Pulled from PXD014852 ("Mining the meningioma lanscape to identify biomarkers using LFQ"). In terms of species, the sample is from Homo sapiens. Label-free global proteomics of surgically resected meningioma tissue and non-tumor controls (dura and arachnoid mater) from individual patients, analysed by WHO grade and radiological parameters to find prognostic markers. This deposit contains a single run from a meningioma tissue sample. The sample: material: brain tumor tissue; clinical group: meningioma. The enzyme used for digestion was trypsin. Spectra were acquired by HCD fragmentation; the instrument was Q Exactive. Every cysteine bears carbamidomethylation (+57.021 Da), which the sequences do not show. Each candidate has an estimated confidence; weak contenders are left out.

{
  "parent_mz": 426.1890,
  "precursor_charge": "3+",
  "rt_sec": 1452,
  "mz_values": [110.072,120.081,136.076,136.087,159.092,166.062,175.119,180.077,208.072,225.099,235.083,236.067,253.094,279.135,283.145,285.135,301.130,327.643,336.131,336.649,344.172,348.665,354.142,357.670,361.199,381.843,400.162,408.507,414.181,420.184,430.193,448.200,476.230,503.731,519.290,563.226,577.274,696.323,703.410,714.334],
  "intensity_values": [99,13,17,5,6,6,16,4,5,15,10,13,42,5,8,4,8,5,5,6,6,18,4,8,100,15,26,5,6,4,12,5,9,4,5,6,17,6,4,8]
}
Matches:
1. DHFYHTDWR, probability 99%
Molecular formula: C59H73N17O16
Theoretical neutral mass: 1275.5421 Da
Observed mass: 1275.545 Da
Cleavage: one end was not made by the enzyme
Stretches of unproven order: D1-H2
Assigned peaks:
- 110.072: H immonium
- 120.081: F immonium
- 136.076: Y immonium
- 159.092: W immonium
- 175.119: y1
- 225.099: a2
- 235.083: b2-H2O
- 253.094: b2
- 285.135: int. HF
- 301.130: int. YH
- 336.131: int. HTD-H2O
- 344.172: y2-NH3
- 348.665: y5-H2O++
- 354.142: int. HTD
- 357.670: y5++
- 361.199: y2
- 400.162: b3
- 420.184: precursor-H2O+++
- 430.193: y6-H2O++
- 448.200: int. HFY
- 476.230: y3
- 503.731: y7-H2O++
- 563.226: b4
- 577.274: y4
- 696.323: y5-H2O
- 714.334: y5